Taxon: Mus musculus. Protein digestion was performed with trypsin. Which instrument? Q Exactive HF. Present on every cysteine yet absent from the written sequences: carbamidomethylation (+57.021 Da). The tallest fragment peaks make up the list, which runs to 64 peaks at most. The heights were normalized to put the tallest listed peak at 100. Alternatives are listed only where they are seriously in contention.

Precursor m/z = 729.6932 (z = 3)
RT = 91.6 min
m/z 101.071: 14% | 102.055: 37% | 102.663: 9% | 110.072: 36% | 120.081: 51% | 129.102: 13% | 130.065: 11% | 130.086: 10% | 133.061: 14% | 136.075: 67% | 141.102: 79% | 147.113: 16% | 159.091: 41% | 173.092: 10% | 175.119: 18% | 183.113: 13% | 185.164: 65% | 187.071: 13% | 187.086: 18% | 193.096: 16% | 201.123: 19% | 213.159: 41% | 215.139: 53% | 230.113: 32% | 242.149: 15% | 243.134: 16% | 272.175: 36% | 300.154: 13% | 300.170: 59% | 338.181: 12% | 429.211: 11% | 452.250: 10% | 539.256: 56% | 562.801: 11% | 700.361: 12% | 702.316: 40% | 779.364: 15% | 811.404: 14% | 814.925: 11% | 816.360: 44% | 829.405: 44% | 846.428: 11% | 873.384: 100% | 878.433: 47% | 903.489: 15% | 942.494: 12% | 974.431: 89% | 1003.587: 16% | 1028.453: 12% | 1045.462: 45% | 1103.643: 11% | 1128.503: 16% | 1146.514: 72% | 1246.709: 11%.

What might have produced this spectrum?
{"LWEGLTELVTATGNYSNYR": "confident"}

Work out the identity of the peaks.
102.055,E immonium
136.075,Y immonium
159.091,W immonium
173.092,int. TA
175.119,y1
183.113,int. VT-18
185.164,int. LV-28
187.071,int. EG
201.123,int. VT
213.159,int. LV
215.139,int. LT
230.113,int. ATG
243.134,int. EL
272.175,a2
300.154,int. EGL
300.170,b2
338.181,y2
429.211,b3
539.256,y4
700.361,b6
702.316,y5
811.404,b7-18
816.360,y6
829.405,b7
873.384,y7
942.494,b8
974.431,y8
1045.462,y9
1128.503,y10-18
1146.514,y10

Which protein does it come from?
RAS guanyl-releasing protein 2 (Rasgrp2, Q9QUG9), residues 272 to 290.

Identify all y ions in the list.
y1, y2, y4, y5, y6, y7, y8, y9 and y10.

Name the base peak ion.
The signal at m/z 873.384 is annotated y7: the last 7 residues (GNYSNYR), charge 1+.

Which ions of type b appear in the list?
b2, b3, b6, b7 and b8.